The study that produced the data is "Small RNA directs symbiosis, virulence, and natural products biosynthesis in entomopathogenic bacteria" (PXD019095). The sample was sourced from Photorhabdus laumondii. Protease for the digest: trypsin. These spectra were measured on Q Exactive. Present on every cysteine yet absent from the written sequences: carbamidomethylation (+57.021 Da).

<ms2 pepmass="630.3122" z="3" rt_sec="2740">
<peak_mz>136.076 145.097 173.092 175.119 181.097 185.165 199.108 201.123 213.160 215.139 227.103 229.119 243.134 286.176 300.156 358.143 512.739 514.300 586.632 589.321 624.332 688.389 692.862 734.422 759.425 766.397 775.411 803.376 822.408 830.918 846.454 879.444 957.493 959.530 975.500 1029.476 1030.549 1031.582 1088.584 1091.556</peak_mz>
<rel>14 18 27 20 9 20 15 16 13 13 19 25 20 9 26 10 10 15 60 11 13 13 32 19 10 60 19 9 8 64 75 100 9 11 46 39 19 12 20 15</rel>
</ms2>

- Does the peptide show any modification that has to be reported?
  No, none.

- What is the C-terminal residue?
  Residue: arginine (R).

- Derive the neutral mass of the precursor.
  1887.915 Da, from (m/z − 1.00728) × 3.

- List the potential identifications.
  MPEFHRPEMPTFTIR
How sure: 99%
Alternatives: n/a

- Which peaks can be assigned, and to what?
  * 175.12 = y1
* 734.42 = y6
* 1091.56 = y9
* 624.33 = y10 2+
* 692.86 = y11 2+
* 766.40 = y12 2+
* 830.92 = y13 2+
* 879.44 = y14 2+
* 586.63 = y14 3+
* 358.14 = b3
* 512.74 = b8 2+
* 822.41 = y13-NH3 2+
Likely co-fragmented peptide: TAIESAVAELEK, charge 2, m/z 630.84; its peaks: b2 173.09, b3 286.18, y5 589.32, y6 688.39, y7 759.43, y8 846.45, y9 975.50, y10 1088.58